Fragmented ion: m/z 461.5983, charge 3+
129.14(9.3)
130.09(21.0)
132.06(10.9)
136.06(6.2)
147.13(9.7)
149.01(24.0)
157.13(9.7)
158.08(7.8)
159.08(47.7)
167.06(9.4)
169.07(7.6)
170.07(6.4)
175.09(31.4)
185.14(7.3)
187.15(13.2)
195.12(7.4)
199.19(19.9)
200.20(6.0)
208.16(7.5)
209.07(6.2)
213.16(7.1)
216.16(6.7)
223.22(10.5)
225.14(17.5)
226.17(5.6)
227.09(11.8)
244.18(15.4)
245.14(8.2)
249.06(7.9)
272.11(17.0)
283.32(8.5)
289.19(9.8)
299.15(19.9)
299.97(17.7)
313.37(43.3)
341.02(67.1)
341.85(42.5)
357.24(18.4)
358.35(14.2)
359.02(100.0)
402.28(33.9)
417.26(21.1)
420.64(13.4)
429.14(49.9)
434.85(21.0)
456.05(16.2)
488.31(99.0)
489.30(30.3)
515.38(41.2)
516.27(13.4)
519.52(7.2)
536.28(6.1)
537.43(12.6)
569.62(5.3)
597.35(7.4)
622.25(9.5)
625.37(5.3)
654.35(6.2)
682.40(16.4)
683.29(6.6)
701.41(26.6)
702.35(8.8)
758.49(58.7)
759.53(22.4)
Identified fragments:
175.09 → y1
289.19 → y2
402.28 → y3
515.38 → y4
701.41 → y5
758.49 → y6
417.26 → b3
488.31 → b4
625.37 → b5
313.37 → b5++
682.40 → b6
434.85 → b7++
157.13 → y1-H2O
272.11 → y2-NH3
129.14 → a1
159.08 → imm. W
489.30 → b4 M+1
516.27 → y4 M+1
683.29 → b6 M+1
702.35 → y5 M+1
759.53 → y6 M+1
Match: RIFAHGWLLNR (high, 99%)
PTMs: none
Error: -0.0 ppm
Intensity explained: 46%
Source protein: Methionine--tRNA ligase (metG, I7FSA8)
Position in protein: 288-298
Order taken from the database: R1-F3

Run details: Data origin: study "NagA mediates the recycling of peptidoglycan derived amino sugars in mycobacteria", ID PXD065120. Species sampled: Mycolicibacterium smegmatis. Conditions of this sample: material: whole cells; medium: Middlebrook 7H9; time: mid-exponential phase (OD600 0.8); genotype: wild type. Digestion was done with trypsin. Acquisition was done on Orbitrap Fusion. Low-resolution MS/MS; allow 0.5 m/z on fragment masses.